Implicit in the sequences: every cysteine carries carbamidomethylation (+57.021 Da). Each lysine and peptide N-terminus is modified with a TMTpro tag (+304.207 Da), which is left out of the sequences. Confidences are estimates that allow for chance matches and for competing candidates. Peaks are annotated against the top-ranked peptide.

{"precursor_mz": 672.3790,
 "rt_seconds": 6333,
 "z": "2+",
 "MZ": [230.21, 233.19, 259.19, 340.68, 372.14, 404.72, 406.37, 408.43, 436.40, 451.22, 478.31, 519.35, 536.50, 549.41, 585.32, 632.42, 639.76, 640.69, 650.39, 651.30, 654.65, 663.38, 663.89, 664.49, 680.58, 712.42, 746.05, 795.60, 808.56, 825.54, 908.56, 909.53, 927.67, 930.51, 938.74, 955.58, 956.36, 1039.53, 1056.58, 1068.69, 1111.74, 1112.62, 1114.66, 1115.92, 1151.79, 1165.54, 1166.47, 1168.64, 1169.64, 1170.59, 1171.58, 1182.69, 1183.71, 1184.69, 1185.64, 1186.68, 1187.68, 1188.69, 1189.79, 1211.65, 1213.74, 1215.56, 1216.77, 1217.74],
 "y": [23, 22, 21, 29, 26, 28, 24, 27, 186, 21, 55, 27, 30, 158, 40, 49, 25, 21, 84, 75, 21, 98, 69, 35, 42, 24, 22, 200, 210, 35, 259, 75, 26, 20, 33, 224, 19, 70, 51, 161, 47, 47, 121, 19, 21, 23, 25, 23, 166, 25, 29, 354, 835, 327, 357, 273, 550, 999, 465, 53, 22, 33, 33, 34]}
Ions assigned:
y2-NH3	259.19
a1	408.43
b1	436.40
y4-NH3	519.35
y4	536.50
b2	549.41
parent-H2O++	663.38
b3	680.58
y6	795.60
b4	808.56
y7	908.56
y7 13C	909.53
a5	927.67
b5	955.58
b6	1068.69
b7-H2O	1151.79
b7	1169.64
b7 13C	1170.59
Candidate sequences: {"MIMQFITR": "near certain"}
Chemical formula: C54[13C]7H103N13[15N]2O14S2
Monoisotopic mass: 1342.7426 Da
Intensity explained: 26%
Backbone bonds with an ion: 7 of 7
Source protein: Dynamin-3 (Dnm3, Q8BZ98)
Position in protein: 159-166
Measured neutral mass: 1342.743 Da

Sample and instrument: The material is from Mus musculus. Sample details: material: retina; mixed conditions: nine mouse strains at 4, 12 and 18 months, both sexes, plus pooled carrier channel. The protein sample was treated with trypsin for digestion. MS2 spectra: CID, acquired on Orbitrap Eclipse. The fragment scans are low resolution (about ±0.5 m/z).